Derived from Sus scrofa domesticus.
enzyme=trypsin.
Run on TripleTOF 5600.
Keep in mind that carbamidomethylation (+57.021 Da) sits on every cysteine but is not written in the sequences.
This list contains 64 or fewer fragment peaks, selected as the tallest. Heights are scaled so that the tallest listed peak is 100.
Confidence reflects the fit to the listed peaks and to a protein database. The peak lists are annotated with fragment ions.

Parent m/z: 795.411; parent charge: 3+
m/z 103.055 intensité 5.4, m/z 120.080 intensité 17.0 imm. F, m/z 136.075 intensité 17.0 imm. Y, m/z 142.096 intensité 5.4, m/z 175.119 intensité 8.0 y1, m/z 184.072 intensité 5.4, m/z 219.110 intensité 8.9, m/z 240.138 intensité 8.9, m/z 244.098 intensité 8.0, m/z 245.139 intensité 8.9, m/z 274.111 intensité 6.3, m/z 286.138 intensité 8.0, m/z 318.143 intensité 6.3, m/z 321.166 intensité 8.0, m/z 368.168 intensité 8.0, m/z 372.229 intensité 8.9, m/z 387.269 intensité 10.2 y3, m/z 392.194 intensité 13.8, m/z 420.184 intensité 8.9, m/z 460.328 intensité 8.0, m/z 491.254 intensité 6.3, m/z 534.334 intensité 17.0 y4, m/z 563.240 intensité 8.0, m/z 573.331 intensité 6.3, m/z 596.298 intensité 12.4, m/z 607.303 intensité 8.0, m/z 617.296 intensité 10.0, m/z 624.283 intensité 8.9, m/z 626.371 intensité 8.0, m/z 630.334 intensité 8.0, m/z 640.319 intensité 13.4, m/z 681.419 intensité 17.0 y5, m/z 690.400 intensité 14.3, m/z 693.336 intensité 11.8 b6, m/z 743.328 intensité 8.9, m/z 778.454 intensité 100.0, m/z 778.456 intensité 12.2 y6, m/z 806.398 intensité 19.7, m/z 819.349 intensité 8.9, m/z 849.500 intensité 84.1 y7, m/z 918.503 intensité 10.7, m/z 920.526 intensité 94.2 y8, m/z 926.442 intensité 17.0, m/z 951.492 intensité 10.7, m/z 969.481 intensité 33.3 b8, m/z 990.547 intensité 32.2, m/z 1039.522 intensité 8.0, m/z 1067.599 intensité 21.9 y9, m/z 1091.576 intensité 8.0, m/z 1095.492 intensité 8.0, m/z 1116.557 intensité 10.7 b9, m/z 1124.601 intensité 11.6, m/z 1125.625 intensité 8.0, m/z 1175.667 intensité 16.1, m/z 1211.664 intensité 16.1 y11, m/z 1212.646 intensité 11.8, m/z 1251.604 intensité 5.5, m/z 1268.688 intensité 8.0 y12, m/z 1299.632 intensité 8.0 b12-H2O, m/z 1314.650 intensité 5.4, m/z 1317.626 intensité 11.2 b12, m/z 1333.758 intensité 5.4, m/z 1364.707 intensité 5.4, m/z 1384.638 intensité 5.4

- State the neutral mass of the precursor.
  A neutral mass of 2383.211 Da follows from (m/z − 1.00728) × 3.

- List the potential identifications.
  LLAM(+15.99)M(+15.99)TLYFGSGFAAPFFIVR
Confidence: secure, 99%

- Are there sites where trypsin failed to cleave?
  The peptide contains none.

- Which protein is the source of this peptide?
  Cytochrome c oxidase subunit 7C, mitochondrial (COX7C, Q1W0Y2), residues 37 to 57 (other genes whose proteins hold it: 2).

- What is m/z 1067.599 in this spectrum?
  m/z 1067.599 is labelled y9, which refers to the last 9 residues (FAAPFFIVR), charge 1+.